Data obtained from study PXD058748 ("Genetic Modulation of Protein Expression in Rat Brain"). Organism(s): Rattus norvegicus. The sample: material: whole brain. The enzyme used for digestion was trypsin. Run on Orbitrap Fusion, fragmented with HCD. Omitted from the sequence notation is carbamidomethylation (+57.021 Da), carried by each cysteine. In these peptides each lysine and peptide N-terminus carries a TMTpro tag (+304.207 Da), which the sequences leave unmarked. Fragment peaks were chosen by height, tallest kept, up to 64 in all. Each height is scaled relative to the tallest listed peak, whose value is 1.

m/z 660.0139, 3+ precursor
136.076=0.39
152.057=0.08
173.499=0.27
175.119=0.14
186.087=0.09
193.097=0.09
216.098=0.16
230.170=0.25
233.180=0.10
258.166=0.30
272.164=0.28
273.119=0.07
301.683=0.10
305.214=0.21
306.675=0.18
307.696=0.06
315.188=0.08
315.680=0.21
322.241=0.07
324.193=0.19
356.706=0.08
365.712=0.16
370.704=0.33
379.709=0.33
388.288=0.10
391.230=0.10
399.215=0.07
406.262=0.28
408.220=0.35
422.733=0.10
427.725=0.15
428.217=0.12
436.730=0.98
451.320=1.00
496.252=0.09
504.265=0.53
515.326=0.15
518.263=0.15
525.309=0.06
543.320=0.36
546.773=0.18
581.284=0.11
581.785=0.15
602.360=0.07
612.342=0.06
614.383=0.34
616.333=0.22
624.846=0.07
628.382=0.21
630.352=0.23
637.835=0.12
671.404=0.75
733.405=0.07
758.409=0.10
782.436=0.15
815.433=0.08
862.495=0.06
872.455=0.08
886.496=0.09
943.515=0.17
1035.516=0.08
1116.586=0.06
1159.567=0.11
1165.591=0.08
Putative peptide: THSQGGYGSQGYK
How sure: firm
Competing matches: n/a
PTMs: only the fixed ones
Formula: C74[13C]14H134N20[15N]4O27
Mass error: -0.1 ppm
Share of listed intensity explained: 69%
Cleavages seen: 11 of 12
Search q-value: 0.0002
Neutral mass: 1977.020 Da
Residues the ladder does not order: S9-Q10
Matched peaks: y1 (451.320), b6 2+ (436.730), y3 (671.404), imm Y (136.076), b2 (543.320), b5 2+ (408.220), y2 (614.383), b4 2+ (379.709), b4-H2O 2+ (370.704), b1 (406.262), b2 2+ (272.164), b3 (630.352), b3 2+ (315.680), cleaved tag (305.214), b8 2+ (546.773), b3-H2O 2+ (306.675), y6 (943.515), internal SQ (216.098), b9-H2O 2+ isotope (581.785), y4-NH3 (782.436), b6-H2O 2+ (427.725), a2 (515.326), b7 2+ (518.263), b6-NH3 2+ (428.217), b9-H2O 2+ (581.284), b4 (758.409), internal QG (186.087), y5 (886.496), b5 (815.433), b7 (1035.516), b6 (872.455), internal SQG (273.119), b5-H2O 2+ (399.215), a3 (602.360), b2-H2O (525.309), b3-H2O (612.342), y2 2+ (307.696)